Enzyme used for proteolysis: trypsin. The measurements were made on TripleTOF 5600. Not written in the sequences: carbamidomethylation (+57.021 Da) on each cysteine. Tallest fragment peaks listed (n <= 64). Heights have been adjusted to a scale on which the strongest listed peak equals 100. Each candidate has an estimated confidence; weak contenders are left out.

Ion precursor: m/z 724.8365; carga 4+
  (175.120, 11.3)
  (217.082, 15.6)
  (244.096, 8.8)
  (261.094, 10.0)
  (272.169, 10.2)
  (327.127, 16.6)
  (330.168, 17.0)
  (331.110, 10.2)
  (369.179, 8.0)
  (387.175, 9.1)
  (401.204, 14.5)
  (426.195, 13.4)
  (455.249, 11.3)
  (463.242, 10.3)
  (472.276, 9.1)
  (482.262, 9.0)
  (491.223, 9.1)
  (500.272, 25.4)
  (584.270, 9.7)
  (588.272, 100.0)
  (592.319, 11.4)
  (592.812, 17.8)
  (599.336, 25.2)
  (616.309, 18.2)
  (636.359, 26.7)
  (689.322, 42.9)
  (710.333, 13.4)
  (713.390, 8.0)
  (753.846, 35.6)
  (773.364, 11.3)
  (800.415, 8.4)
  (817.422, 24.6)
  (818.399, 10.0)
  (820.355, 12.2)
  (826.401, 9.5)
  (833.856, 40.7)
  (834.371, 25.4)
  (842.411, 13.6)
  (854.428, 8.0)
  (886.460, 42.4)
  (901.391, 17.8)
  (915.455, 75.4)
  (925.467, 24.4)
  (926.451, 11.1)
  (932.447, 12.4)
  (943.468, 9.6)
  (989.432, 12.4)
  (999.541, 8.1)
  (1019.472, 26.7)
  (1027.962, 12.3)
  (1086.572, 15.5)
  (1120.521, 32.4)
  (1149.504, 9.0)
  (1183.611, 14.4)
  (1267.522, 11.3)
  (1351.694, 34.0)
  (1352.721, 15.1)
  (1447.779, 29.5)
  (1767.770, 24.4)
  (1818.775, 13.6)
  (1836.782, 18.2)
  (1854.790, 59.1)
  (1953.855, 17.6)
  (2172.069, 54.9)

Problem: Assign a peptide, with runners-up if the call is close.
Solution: VASELVNETVSTCSNNATSDKTPGSGDR
Reliability: 0.99

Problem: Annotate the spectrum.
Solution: 175.12 [y1], 217.08 [internal SE], 244.10 [internal NE], 330.17 [internal SEL], 369.18 [b4-H2O], 401.20 [internal ASEL], 472.28 [a5], 482.26 [b5-H2O], 491.22 [y5], 500.27 [b5], 588.27 [y6], 599.34 [b6], 689.32 [y7], 710.33 [y14++], 713.39 [b7], 753.85 [y15++], 817.42 [y8], 833.86 [y16++], 842.41 [b8], 925.47 [b9-H2O], 926.45 [b9-NH3], 932.45 [y9], 943.47 [b9], 1019.47 [y10], 1027.96 [y20++], 1120.52 [y11], 1149.50 [y22++], 1767.77 [y17], 1836.78 [y18-H2O], 1854.79 [y18], 1953.86 [y19]

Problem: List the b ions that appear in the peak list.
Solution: b5, b6, b7, b8 and b9.

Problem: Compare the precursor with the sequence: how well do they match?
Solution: From the calculated m/z, 724.8361, an error of +0.6 ppm follows.

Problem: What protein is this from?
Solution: A-kinase anchor 110kDa C-terminal domain-containing protein (A0A8D1C9E9), residues 175 to 202; it is shared, with other genes numbering 23.